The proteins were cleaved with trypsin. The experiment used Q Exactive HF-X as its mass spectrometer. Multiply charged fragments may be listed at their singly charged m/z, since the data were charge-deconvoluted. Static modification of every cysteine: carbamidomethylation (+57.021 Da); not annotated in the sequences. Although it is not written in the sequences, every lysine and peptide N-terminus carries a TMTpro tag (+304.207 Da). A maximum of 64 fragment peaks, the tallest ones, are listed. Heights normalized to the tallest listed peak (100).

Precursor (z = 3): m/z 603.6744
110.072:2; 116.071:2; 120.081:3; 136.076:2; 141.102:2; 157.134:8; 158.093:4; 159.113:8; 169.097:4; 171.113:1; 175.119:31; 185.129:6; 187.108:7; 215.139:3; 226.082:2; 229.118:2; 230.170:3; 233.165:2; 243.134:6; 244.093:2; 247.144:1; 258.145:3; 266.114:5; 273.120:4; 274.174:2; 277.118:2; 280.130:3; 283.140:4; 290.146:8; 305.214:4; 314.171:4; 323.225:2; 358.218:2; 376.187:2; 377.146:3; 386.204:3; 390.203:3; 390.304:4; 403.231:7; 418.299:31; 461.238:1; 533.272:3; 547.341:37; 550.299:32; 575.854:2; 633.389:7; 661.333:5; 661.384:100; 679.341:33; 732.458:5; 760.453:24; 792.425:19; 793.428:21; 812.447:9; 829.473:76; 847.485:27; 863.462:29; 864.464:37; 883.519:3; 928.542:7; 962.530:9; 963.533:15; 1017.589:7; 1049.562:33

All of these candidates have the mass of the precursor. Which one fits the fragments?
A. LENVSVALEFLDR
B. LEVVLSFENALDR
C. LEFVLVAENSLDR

A, i.e. LENVSVALEFLDR. The matched b and y ions number 15 for A, 5 for B and 5 for C.

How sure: secure
Labelled peaks: 175.119 (y1) | 290.146 (y2) | 403.231 (y3) | 550.299 (y4) | 679.341 (y5) | 792.425 (y6) | 863.462 (y7) | 962.530 (y8) | 1049.562 (y9) | 418.299 (b1) | 547.341 (b2) | 661.384 (b3) | 760.453 (b4) | 847.485 (b5) | 1017.589 (b7) | 158.093 (y1-NH3) | 273.120 (y2-NH3) | 386.204 (y3-NH3) | 533.272 (y4-NH3) | 661.333 (y5-H2O) | 829.473 (b5-H2O) | 928.542 (b6-H2O) | 390.304 (a1) | 633.389 (a3) | 732.458 (a4) | 157.134 (int AL-CO) | 159.113 (int VS-CO) | 169.097 (int VS-H2O) | 171.113 (int VA) | 185.129 (int AL) | 187.108 (int VS) | 215.139 (int LE-CO) | 226.082 (int EN-H2O) | 229.118 (int LD) | 243.134 (int LE) | 244.093 (int EN) | 258.145 (int SVA) | 277.118 (int EF) | 314.171 (int ALE) | 376.187 (int FLD) | 390.203 (int LEF) | 461.238 (int ALEF) | 120.081 (immonium F) | 305.214 (whole tag)